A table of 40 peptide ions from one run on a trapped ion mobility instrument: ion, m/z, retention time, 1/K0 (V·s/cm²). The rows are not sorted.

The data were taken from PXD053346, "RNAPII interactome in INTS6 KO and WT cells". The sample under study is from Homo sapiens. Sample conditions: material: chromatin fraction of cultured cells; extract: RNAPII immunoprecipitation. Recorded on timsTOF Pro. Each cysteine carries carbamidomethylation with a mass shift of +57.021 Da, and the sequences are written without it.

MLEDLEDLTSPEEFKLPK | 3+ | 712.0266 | 36.3 min | 0.906
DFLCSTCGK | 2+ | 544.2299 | 17.4 min | 0.821
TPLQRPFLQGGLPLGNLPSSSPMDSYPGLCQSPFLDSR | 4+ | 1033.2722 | 42.2 min | 0.947
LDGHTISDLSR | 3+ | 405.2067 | 16.1 min | 0.706
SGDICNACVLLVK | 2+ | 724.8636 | 26.7 min | 1.006
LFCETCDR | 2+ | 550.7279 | 13.5 min | 0.852
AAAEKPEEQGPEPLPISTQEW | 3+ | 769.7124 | 31.3 min | 0.891
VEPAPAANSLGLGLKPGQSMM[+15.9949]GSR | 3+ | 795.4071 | 24.3 min | 0.946
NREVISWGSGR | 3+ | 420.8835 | 16.1 min | 0.742
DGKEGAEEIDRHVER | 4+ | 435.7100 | 9.5 min | 0.729
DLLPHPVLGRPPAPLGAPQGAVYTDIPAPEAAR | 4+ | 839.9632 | 34.3 min | 0.935
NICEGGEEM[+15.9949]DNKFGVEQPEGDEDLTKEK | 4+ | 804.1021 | 18.2 min | 0.979
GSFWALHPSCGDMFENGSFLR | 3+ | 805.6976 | 36.9 min | 0.924
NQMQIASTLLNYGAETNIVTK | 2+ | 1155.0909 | 38.1 min | 1.232
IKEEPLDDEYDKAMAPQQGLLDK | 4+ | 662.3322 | 24.3 min | 0.906
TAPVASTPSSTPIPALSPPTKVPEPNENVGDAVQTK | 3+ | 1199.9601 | 28.9 min | 1.128
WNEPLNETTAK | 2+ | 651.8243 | 17.3 min | 0.901
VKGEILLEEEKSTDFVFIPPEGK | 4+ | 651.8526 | 31.4 min | 0.941
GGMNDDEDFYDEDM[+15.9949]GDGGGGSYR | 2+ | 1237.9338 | 20.5 min | 1.199
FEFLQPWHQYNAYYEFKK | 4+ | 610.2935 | 32.5 min | 0.841
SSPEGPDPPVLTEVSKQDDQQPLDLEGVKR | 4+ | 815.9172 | 27.1 min | 0.960
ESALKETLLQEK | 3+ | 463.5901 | 18.6 min | 0.773
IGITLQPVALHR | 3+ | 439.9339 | 27.0 min | 0.776
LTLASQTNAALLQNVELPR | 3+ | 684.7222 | 35.0 min | 0.938
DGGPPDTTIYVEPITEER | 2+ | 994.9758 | 28.9 min | 1.109
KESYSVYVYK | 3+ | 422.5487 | 15.8 min | 0.719
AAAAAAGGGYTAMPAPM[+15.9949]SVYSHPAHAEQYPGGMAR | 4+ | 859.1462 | 20.8 min | 1.010
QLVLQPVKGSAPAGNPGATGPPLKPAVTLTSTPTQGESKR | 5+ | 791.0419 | 24.6 min | 1.064
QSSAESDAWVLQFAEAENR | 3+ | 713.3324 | 36.8 min | 0.933
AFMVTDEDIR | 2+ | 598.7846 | 23.7 min | 0.872
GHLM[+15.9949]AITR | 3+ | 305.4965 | 8.6 min | 0.667
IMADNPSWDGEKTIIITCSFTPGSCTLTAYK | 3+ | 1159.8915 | 35.1 min | 1.082
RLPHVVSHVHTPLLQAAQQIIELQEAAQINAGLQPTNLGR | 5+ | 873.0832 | 41.2 min | 0.980
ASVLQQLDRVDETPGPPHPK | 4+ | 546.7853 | 23.6 min | 0.813
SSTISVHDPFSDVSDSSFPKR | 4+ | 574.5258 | 25.3 min | 0.824
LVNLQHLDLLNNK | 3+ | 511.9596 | 29.4 min | 0.777
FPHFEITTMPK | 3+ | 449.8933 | 28.0 min | 0.751
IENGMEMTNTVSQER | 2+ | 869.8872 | 18.0 min | 1.028
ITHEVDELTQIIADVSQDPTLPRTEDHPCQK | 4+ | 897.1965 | 37.1 min | 1.016
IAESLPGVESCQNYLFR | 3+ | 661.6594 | 32.0 min | 0.864